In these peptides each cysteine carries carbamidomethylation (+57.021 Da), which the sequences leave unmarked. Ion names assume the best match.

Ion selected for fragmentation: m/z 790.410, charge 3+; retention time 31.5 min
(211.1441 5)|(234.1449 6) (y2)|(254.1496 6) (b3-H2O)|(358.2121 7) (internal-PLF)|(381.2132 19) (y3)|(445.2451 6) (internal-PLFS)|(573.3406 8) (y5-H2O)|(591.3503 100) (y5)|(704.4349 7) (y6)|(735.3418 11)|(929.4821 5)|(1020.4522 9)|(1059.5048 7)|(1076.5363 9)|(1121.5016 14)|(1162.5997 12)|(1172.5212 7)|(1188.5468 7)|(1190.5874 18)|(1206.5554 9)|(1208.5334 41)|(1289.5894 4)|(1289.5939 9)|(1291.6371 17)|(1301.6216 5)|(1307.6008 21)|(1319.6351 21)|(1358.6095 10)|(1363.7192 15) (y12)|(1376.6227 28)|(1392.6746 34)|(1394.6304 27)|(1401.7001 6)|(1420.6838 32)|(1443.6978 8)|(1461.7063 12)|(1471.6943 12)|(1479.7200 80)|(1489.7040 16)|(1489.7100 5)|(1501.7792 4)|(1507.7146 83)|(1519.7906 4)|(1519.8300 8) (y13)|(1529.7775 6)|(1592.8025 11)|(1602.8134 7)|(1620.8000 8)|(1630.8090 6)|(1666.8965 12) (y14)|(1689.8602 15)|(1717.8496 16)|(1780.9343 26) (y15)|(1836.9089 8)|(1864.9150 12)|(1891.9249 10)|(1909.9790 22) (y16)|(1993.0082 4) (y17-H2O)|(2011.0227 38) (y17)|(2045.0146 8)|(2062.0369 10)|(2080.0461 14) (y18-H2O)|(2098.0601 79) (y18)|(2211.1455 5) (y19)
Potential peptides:
  ASISTENFRPNFDVSIPLFSK 99%
Calculated mass: 2368.2063 Da
Intensity explained: 35%
Taxon: Homo sapiens
Residues whose order the peaks leave open: A1-S2, P10-S15, P17-L18, S20-K21

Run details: The sample was taken from Homo sapiens. Sample details: strain: FreeStyle 293-F; material: purified recombinant protein complex (EXT1-EXT2); genotype: co-expression of N-terminally truncated EXT1 and EXT2 (His-tagged, secreted); extract: in-gel trypsin digest. Digestion protease: trypsin. These spectra were measured on Q Exactive.